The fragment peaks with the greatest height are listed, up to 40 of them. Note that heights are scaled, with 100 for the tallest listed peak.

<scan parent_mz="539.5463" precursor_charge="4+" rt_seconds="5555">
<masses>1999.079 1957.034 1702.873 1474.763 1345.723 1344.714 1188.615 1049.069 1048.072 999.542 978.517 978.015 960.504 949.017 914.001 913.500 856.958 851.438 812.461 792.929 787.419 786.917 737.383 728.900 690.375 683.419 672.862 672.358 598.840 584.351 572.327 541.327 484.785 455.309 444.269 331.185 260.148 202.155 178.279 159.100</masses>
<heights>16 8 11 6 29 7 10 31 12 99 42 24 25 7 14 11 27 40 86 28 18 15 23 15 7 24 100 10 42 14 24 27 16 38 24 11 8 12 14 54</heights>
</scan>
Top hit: ALRPEVERLDM(+15.99)LQQIATR [0.99]
Bonds covered: 15 of 17; Protein: Dystonin (Dst, Q91ZU6); Position in protein: 375-392; Stretches of unproven order: A1-L2, R3-P4
Ion assignments: z1 at 159.100, c2 at 202.155, z2 at 260.148, z3 at 331.185, z4 at 444.269, c4 at 455.309, c8 2+ at 484.785, c9 2+ at 541.327, z5 at 572.327, c5 at 584.351, c10 2+ at 598.840, c11 2+ at 672.358, z11 2+ at 672.862, c6 at 683.419, c12 2+ at 728.900, z12 2+ at 737.383, z13 2+ at 786.917, z13 2+ iso1 at 787.419, c13 2+ at 792.929, c7 at 812.461, z14 2+ at 851.438, c14 2+ at 856.958, c15 2+ at 913.500, c15 2+ iso1 at 914.001, c16 2+ at 949.017, z8 at 960.504, z16 2+ at 978.015, z16 2+ iso1 at 978.517, c17 2+ at 999.542, z10 at 1188.615, z11 at 1344.714, z11+H at 1345.723, z12+H at 1474.763, z14+H at 1702.873

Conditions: organism=Mus musculus. Synaptosomes cross-linked with 1 mM DSSO, urea denaturation, DTT/iodoacetamide, Lys-C and trypsin digestion, C18 desalting, SCX fractionation; C18 reversed-phase LC, Orbitrap Fusion CID-MS2-MS3-ETD-MS2. Recorded for this sample: material: hippocampal synaptosomes; treatment: DSSO cross-linking. Enzyme used for proteolysis: trypsin. MS2 spectra: ETD, acquired on LTQ Orbitrap.